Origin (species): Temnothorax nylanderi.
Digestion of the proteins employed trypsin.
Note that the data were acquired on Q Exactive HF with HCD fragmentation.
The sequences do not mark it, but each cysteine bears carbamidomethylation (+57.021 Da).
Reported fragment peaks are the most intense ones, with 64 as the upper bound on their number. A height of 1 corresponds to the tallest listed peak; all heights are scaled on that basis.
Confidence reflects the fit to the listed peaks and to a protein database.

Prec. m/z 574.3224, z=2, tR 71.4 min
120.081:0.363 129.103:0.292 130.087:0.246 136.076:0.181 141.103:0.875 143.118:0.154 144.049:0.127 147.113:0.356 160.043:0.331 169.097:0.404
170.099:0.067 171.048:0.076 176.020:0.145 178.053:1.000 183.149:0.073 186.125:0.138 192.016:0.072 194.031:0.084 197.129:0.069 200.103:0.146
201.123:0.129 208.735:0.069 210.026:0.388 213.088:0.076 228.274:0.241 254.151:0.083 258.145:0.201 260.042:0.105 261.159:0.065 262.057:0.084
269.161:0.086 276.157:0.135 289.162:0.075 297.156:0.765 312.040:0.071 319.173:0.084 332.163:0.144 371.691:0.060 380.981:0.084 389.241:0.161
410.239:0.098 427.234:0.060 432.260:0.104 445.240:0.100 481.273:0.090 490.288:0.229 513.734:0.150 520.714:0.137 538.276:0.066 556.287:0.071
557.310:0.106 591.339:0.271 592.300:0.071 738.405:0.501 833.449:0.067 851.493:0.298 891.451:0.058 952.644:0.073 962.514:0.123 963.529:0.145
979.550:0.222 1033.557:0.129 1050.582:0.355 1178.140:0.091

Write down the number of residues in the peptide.
It has 10 residues.

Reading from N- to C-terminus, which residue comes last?
Lysine, written K.

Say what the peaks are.
120.08: imm. F, 129.10: y1-H2O, 130.09: y1-NH3, 141.10: a2, 147.11: y1, 169.10: b2, 170.10: b2 13C, 200.10: int AQ, 258.15: y2-H2O, 261.16: int IF, 269.16: a3, 276.16: y2, 297.16: b3, 389.24: y3, 410.24: b4, 481.27: y8-H2O++, 490.29: y4, 557.31: b5, 591.34: y5, 738.41: y6, 851.49: y7, 962.51: y8-NH3, 979.55: y8, 1033.56: y9-NH3, 1050.58: y9

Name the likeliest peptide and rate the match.
PAQIFTTLEK (confidence 99%)

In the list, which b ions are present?
b2, b3, b4 and b5.

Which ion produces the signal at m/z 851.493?
For m/z 851.493, the assignment is y7: the last 7 residues (IFTTLEK), charge 1+.

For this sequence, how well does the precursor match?
Expected m/z 574.3215; deviation +1.5 ppm.

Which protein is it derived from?
Bifunctional purine biosynthesis protein ATIC (LOC112460214, A0A6J1QE33, Temnothorax curvispinosus), residues 216 to 225 (not unique: other genes encoding it, 1).